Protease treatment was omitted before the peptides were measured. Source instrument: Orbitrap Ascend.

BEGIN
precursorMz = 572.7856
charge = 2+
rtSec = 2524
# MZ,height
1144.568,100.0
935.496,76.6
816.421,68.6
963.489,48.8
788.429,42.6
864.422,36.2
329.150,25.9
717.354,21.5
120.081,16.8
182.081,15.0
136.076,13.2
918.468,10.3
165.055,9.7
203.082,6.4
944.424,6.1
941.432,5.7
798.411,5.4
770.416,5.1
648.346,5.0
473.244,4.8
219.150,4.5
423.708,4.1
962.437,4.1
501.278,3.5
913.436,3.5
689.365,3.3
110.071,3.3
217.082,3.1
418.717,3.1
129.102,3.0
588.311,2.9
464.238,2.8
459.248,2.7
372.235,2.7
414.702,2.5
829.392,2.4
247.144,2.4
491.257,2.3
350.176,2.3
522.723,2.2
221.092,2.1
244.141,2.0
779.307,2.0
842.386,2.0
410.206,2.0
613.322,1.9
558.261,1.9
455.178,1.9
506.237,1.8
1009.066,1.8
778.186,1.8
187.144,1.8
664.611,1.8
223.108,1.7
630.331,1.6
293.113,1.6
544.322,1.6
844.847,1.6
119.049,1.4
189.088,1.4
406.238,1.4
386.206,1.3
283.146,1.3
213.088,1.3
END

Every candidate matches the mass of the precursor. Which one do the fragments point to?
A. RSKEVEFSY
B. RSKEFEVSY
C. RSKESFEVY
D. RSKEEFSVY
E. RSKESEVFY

Final answer: E, RSKESEVFY. Matched b and y ions stand at 5 for A, 6 for B, 7 for C, 7 for D and 9 for E.

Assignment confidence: high
Annotation: 120.081 [Imm-F], 136.076 [Imm-Y], 182.081 [y1], 244.141 [b2], 329.150 [y2], 350.176 [b6-H2O++], 372.235 [b3], 410.206 [y3-H2O], 473.244 [b8-H2O++], 501.278 [b4], 588.311 [b5], 717.354 [b6], 788.429 [a7], 798.411 [b7-H2O], 816.421 [b7], 935.496 [a8], 963.489 [b8], 1144.568 [p]